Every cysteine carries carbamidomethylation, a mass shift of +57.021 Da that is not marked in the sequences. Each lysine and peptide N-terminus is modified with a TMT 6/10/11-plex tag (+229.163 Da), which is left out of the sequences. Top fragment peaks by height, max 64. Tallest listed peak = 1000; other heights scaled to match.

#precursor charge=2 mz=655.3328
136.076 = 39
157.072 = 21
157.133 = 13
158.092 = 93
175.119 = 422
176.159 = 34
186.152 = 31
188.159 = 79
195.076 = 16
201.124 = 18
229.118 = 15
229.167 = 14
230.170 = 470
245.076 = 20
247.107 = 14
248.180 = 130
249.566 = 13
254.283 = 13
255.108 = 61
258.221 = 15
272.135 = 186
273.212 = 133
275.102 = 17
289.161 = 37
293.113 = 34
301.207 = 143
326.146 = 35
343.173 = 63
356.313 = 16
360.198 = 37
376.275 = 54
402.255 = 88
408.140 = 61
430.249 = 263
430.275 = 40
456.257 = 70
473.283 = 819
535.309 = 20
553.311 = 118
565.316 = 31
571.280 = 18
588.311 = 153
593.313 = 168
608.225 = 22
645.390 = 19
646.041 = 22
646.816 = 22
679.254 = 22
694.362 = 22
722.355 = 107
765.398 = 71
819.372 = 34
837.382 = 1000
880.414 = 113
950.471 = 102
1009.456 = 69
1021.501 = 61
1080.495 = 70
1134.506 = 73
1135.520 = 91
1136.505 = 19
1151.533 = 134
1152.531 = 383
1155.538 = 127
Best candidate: AQ[+0.9840]YEDIANR, almost certain, 99%
Theoretical neutral mass: 1308.6513 Da | Precursor error: -0.2 ppm | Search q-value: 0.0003 | Residues whose order the peaks leave open: none
Matched peaks:
136.076 = 39 (imm Y)
157.072 = 21 (unassigned)
157.133 = 13 (unassigned)
158.092 = 93 (y1-NH3)
175.119 = 422 (y1)
176.159 = 34 (unassigned)
186.152 = 31 (unassigned)
188.159 = 79 (unassigned)
195.076 = 16 (unassigned)
201.124 = 18 (int. DI-CO)
229.118 = 15 (int. DI)
229.167 = 14 (unassigned)
230.170 = 470 (tag ion)
245.076 = 20 (int. ED)
247.107 = 14 (unassigned)
248.180 = 130 (unassigned)
249.566 = 13 (unassigned)
254.283 = 13 (unassigned)
255.108 = 61 (unassigned)
258.221 = 15 (unassigned)
272.135 = 186 (y2-NH3)
273.212 = 133 (a1)
275.102 = 17 (unassigned)
289.161 = 37 (y2)
293.113 = 34 (int. Q[+0.9840]Y)
301.207 = 143 (b1)
326.146 = 35 (unassigned)
343.173 = 63 (y3-NH3)
356.313 = 16 (unassigned)
360.198 = 37 (y3)
376.275 = 54 (unassigned)
402.255 = 88 (a2)
408.140 = 61 (int. YED)
430.249 = 263 (b2)
430.275 = 40 (unassigned)
456.257 = 70 (y4-NH3)
473.283 = 819 (y4)
535.309 = 20 (unassigned)
553.311 = 118 (unassigned)
565.316 = 31 (a3)
571.280 = 18 (y5-NH3)
588.311 = 153 (y5)
593.313 = 168 (b3)
608.225 = 22 (unassigned)
645.390 = 19 (unassigned)
646.041 = 22 (unassigned)
646.816 = 22 (parent-NH3^2+)
679.254 = 22 (unassigned)
694.362 = 22 (a4)
722.355 = 107 (b4)
765.398 = 71 (unassigned)
819.372 = 34 (b5-H2O)
837.382 = 1000 (b5)
880.414 = 113 (y7)
950.471 = 102 (b6)
1009.456 = 69 (y8)
1021.501 = 61 (b7)
1080.495 = 70 (unassigned)
1134.506 = 73 (unassigned)
1135.520 = 91 (unassigned)
1136.505 = 19 (unassigned)
1151.533 = 134 (unassigned)
1152.531 = 383 (unassigned)
1155.538 = 127 (unassigned)

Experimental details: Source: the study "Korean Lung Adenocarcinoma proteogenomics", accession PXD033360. The biological source of the sample is Homo sapiens. The sample: material: lung tissue; clinical group: never-smoker lung adenocarcinoma without EGFR or ALK alteration; extract: tryptic peptides, high-pH reversed-phase fraction, global proteome; fraction: 5. Digestion of the proteins employed trypsin. Instrument: Q Exactive, HCD.